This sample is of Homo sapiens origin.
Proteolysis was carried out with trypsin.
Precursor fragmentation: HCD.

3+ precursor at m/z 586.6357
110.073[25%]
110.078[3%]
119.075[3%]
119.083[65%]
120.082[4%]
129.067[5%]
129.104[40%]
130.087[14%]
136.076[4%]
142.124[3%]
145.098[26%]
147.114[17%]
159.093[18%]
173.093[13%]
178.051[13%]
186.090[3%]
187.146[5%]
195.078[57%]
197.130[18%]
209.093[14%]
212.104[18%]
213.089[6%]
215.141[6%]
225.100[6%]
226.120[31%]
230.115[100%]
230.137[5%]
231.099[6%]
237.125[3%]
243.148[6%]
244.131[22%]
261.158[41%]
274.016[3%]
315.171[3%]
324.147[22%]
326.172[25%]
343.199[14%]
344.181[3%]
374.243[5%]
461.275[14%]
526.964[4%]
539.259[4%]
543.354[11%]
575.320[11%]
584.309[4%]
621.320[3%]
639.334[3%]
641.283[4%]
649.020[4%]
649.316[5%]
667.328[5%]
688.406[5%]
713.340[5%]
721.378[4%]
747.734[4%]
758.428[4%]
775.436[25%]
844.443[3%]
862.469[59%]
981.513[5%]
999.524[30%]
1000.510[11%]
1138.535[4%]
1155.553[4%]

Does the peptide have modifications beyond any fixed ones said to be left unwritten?
No, there is none to report.

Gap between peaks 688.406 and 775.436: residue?
The gap is 87.030, which matches serine (S), residue mass 87.032.

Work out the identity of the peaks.
147.114: y1
261.158: y2
374.243: y3
461.275: y4
575.320: y5
688.406: y6
775.436: y7
862.469: y8
999.524: y9
230.115: b2
343.199: b3
649.316: b11++
129.104: y1-H2O
130.087: y1-NH3
243.148: y2-H2O
244.131: y2-NH3
981.513: y9-H2O
584.309: y10-H2O++
212.104: b2-H2O
213.089: b2-NH3
326.172: b3-NH3
187.146: internal LT-CO
197.130: internal LT-H2O
215.141: internal LT
225.100: internal HS
231.099: internal TE
315.171: internal SLN
324.147: internal WH
344.181: internal LTE
110.073: immonium H
159.093: immonium W

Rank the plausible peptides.
TQLTEWHSSLNSLNK - firm

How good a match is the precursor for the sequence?
Compared with the calculated m/z (586.6321), the error amounts to +6.2 ppm.

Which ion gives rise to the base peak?
That's b2 at m/z 230.115, in other words the first 2 residues (TQ), charge 1+.

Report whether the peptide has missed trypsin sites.
None present.